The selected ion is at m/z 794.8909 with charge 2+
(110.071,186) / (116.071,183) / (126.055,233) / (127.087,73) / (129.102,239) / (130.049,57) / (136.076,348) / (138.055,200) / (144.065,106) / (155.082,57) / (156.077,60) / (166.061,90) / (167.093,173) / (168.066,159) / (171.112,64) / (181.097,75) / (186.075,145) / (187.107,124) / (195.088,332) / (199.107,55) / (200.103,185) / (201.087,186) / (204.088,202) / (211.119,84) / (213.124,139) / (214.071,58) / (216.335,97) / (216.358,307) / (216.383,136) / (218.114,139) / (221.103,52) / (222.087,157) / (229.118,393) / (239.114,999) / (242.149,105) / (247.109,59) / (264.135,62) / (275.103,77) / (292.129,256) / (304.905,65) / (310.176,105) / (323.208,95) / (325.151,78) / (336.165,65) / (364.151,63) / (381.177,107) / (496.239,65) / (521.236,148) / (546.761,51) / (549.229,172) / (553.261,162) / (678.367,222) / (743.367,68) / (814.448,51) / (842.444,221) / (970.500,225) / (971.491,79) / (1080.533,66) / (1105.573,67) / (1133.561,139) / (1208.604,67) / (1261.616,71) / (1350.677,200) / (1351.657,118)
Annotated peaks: 110.071: imm. H | 136.076: imm. Y | 200.103: y2-H2O | 201.087: y2-NH3 | 211.119: a2 | 218.114: y2 | 221.103: b2-H2O | 239.114: b2 | 323.208: int. PPK | 336.165: b3 | 364.151: y3-NH3 | 381.177: y3 | 743.367: int. PPKQEY | 1080.533: b9 | 1208.604: b10 | 1350.677: y11
Call: THPPKQEYVQYQA
Match confidence: highly likely
PTMs: none; Chemical formula: C72H105N19O22; Backbone bonds with an ion: 5 of 12; Source protein: Uncharacterized protein (HERILL_LOCUS5472, A0A7R8UKW8); Protein positions: 110-122; Precursor neutral mass: 1587.767 Da; Residues the ladder does not order: T1-H2, P4-V9, Q12-A13

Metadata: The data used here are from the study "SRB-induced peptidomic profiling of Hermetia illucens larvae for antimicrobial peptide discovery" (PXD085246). Organism of origin: Hermetia illucens. Experimental condition: material: whole larvae; time: fifth-instar larvae, 24 h after challenge; treatment: untreated control; extract: 8 M urea lysate, ultrafiltration filtrate (peptides). No protease digestion was performed before the peptides were measured. Acquisition details: instrument Q Exactive HF-X, fragmentation HCD.